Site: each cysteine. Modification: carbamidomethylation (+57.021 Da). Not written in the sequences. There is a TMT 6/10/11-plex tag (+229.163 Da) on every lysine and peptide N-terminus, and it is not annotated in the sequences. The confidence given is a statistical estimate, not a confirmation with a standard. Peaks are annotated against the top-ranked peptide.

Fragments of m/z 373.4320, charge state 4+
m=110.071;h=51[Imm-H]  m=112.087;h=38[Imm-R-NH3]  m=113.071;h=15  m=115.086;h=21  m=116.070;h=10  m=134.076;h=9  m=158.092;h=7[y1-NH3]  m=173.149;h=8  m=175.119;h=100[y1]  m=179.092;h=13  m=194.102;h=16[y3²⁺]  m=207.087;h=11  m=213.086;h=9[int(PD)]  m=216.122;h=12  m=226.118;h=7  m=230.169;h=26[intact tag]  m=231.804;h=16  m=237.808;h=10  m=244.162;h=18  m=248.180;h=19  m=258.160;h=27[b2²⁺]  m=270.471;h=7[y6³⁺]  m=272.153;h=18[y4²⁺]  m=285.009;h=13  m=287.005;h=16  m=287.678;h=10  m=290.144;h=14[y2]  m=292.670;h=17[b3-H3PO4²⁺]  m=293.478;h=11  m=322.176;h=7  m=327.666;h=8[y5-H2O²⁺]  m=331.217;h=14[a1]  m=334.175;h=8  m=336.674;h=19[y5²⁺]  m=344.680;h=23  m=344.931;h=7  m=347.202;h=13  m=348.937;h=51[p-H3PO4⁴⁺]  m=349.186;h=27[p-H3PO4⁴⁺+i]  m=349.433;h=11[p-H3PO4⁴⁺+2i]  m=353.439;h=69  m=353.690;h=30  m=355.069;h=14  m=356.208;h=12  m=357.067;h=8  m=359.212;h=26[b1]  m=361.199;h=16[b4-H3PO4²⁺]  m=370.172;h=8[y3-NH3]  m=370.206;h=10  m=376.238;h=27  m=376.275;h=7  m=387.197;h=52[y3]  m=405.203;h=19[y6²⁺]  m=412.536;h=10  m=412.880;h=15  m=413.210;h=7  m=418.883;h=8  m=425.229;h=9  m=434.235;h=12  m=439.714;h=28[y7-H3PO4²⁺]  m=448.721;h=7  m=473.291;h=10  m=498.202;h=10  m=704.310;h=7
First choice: ERS[Phospho]HERPDR
Confidence in the match: almost certain, 99%
Close rivals: none
Formula: C54[13C]4H97N21[15N]O22P
Intensity explained: 53%
Bonds covered: 8 of 8
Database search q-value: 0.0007
Protein match: PHD and RING finger domain-containing protein 1 (PHRF1, Q9P1Y6)
Protein's organism: Homo sapiens
Observed mass: 1489.699 Da

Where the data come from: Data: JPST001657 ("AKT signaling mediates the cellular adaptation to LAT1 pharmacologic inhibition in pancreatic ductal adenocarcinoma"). This sample is of Homo sapiens origin. The sample was digested using trypsin. The mass spectrometer used for acquisition was Q Exactive.